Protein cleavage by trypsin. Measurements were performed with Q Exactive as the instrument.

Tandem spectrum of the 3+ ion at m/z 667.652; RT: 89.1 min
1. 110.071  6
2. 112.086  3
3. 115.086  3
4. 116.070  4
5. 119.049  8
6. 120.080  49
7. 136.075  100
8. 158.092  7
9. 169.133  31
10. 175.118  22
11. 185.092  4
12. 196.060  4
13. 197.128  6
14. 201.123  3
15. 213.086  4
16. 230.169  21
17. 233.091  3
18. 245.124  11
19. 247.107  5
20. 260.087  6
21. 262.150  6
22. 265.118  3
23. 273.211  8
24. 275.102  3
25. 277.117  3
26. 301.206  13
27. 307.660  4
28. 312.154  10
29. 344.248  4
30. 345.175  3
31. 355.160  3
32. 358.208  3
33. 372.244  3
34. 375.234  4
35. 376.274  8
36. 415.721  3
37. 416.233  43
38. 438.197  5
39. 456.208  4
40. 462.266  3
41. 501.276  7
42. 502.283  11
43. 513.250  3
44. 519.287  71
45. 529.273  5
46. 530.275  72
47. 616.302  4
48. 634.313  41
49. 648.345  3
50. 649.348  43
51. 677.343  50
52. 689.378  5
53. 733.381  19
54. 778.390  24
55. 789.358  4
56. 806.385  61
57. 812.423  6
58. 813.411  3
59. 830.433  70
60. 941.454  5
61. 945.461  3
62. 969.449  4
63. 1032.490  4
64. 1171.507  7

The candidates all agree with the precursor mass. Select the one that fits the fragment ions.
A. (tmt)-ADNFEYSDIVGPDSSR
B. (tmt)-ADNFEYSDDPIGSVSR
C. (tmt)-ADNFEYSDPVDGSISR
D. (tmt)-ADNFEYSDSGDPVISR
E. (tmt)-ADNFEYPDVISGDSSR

(tmt)-ADNFEYSDPVDGSISR, candidate C. Match counts for b and y ions: 13 for A, 14 for B, 18 for C, 14 for D and 9 for E.

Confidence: firm, 99%
Fragment annotation: 112.086 is imm R-NH3 | 120.080 is imm F | 136.075 is imm Y | 158.092 is y1-NH3+ | 169.133 is int. PV-CO | 175.118 is y1+ | 185.092 is int. DP-CO | 197.128 is int. PV | 201.123 is int. SI | 213.086 is int. DP | 230.169 is whole tag | 245.124 is y2-NH3+ | 260.087 is int. DGS | 262.150 is y2+ | 273.211 is a1+ | 277.117 is int. FE | 301.206 is b1+ | 312.154 is int. DPV | 345.175 is int. GSIS | 358.208 is y3-NH3+ | 375.234 is y3+ | 415.721 is y8++ | 416.233 is b2+ | 456.208 is int. PVDGS | 462.266 is y4+ | 501.276 is y5-H2O+ | 502.283 is a3+ | 513.250 is b3-NH3+ | 519.287 is y5+ | 530.275 is b3+ | 616.302 is y6-H2O+ | 634.313 is y6+ | 649.348 is a4+ | 677.343 is b4+ | 733.381 is y7+ | 778.390 is a5+ | 789.358 is b5-NH3+ | 806.385 is b5+ | 812.423 is y8-H2O+ | 813.411 is y8-NH3+ | 830.433 is y8+ | 941.454 is a6+ | 945.461 is y9+ | 969.449 is b6+ | 1032.490 is y10+ | 1171.507 is b8+